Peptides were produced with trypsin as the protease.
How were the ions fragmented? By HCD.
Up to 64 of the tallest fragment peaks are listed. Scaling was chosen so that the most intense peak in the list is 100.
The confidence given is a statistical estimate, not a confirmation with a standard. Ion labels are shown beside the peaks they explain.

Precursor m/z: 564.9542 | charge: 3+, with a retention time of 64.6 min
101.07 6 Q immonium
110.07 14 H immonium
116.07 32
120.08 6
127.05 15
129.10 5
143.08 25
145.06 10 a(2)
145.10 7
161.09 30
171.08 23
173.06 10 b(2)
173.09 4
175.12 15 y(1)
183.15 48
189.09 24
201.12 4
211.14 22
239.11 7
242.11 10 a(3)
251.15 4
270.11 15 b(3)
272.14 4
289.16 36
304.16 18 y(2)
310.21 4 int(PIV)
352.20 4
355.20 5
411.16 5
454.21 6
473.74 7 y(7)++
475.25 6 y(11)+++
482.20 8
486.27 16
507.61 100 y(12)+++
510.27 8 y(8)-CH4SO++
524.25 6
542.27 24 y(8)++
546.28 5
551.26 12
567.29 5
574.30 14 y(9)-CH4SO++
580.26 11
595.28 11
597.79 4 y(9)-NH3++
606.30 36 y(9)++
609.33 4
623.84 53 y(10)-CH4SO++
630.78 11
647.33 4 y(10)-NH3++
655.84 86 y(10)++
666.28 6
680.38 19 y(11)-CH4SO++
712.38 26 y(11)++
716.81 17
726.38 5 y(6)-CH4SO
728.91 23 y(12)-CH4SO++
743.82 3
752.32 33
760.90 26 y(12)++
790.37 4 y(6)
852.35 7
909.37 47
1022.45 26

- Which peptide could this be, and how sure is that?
  1) GDPIVQHRPM[Oxidation]LEER, high, 99%